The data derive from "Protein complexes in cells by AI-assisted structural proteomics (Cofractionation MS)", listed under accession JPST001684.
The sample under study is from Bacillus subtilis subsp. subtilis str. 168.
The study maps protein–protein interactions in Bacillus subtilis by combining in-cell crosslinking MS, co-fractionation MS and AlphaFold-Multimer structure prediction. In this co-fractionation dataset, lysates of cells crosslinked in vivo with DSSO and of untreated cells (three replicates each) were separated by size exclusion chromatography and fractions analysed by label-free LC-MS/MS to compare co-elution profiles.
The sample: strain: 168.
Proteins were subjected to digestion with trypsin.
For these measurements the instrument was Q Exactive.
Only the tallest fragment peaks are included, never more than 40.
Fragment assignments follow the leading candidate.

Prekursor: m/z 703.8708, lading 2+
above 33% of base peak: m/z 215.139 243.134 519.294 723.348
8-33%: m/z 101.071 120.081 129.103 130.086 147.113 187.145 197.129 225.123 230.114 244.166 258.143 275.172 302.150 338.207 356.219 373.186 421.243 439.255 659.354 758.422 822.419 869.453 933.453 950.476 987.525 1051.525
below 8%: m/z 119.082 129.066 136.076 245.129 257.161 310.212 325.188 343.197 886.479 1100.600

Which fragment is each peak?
{"147.11": "y1", "275.17": "y2", "519.29": "y4", "723.35": "y6", "822.42": "y7", "950.48": "y8", "1051.53": "y9", "243.13": "b2", "356.22": "b3", "129.10": "y1-18", "130.09": "y1-17", "257.16": "y2-18", "258.14": "y2-17", "659.35": "y6-64", "758.42": "y7-64", "886.48": "y8-64", "933.45": "y8-17", "987.53": "y9-64", "225.12": "b2-18", "338.21": "b3-18", "439.26": "b4-18", "215.14": "a2", "230.11": "int TQ", "245.13": "int PF", "325.19": "int LTQ-18", "343.20": "int LTQ", "373.19": "int PFQ", "101.07": "imm Q", "120.08": "imm F"}

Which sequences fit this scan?
ELLTQVGM(+15.99)PFQK
Confidence: very strong, 99%

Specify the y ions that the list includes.
y1, y2, y4, y6, y7, y8 and y9.

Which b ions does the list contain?
b2 and b3.